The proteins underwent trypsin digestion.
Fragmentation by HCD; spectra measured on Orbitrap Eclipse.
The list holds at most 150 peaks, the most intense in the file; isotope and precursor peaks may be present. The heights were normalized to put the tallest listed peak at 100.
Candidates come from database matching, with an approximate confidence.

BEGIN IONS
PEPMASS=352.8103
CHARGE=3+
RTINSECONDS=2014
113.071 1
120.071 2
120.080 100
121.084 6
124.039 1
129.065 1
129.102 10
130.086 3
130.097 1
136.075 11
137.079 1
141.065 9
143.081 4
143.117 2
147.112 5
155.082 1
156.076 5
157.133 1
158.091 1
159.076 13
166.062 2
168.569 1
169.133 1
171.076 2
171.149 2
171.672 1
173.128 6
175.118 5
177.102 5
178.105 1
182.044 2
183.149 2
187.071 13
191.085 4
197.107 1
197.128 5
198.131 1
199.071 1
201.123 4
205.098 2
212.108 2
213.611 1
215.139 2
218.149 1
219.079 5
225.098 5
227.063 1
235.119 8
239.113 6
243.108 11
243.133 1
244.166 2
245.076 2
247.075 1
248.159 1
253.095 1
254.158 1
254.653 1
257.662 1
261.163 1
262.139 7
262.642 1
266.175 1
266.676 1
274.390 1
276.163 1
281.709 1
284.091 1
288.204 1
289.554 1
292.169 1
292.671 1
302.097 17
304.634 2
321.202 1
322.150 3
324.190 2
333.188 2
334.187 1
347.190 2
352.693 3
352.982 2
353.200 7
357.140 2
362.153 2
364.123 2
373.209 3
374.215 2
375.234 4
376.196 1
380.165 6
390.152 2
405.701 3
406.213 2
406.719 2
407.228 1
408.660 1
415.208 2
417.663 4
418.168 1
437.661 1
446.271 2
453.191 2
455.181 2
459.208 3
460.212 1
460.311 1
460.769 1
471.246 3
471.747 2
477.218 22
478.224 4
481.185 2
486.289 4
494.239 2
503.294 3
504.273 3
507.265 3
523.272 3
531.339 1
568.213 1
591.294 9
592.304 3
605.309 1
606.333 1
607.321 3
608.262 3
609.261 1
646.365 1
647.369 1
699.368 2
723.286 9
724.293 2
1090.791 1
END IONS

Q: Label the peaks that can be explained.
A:
mz,ion
156.076,y1
243.108,y2
380.165,y3
477.218,y4
239.113,y4++
608.262,y5
304.634,y5++
723.286,y6
362.153,y6++
455.181,y8++
205.098,b2
225.098,y2-H2O
459.208,y4-H2O
417.663,y7-H2O++
177.102,a2
159.076,int(GE-CO)
187.071,int(GE)
219.079,int(DM-CO)
235.119,int(PH)
245.076,int(ED)
247.075,int(DM)
302.097,int(GED)
322.150,int(PHS)
453.191,int(MPHS)
481.185,int(DMPH)
120.080,imm(F)
121.084,imm(F) iso1
178.105,a2 iso1
418.168,y7-H2O++ iso1
460.212,y4-H2O iso1
478.224,y4 iso1
609.261,y5 iso1
724.293,y6 iso1

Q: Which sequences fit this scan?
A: FGEDMPHSH, secure

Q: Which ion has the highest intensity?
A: The ion at m/z 120.080 is imm(F), corresponding to the immonium ion of phenylalanine.